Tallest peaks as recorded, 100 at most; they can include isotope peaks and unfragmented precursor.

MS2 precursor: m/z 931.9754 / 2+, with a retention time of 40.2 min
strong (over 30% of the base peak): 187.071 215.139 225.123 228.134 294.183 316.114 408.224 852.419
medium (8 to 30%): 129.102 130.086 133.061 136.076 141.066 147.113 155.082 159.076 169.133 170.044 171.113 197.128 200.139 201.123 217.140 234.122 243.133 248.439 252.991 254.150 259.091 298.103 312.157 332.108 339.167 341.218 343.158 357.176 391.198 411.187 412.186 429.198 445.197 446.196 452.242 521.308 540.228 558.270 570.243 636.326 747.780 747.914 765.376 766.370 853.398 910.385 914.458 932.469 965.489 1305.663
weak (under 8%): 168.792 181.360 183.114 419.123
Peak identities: 129.10 y1-H2O | 130.09 y1-NH3 | 147.11 y1 | 215.14 a2 | 225.12 b2-H2O | 243.13 b2 | 294.18 y2 | 298.10 int GEE-H2O | 316.11 int GEE | 332.11 int SED | 339.17 int ELN-H2O | 341.22 int LNL | 343.16 int DIN | 357.18 int ELN | 391.20 y3-NH3 | 408.22 y3 | 411.19 b4-H2O | 429.20 b4 | 521.31 y4 | 540.23 b5-H2O | 636.33 y5 | 765.38 y6 | 852.42 y7 | 965.49 y8
Rank 1: ELGEELNLLSEDINFK
Chance of being right: 99%
Elemental formula: C82H131N19O30
Precursor mass error: +2.9 ppm
Intensity explained: 51%
Cleavages seen: 10 of 15
Protein match: Coatomer subunit beta, putative (PF3D7_1429800, Q8ILG6)
Location: 369-384
Order taken from the database: E1-L2, G3-E4, E5-L8

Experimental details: Sample: Plasmodium falciparum 3D7. Conditions of this sample: genotype: episomal PfRbx1-myc expression; treatment: Myc-Trap immunoprecipitation; extract: anti-Myc immunoprecipitate eluate. The protease here was trypsin. The measurements used Q Exactive HF as the mass spectrometer and HCD for fragmentation.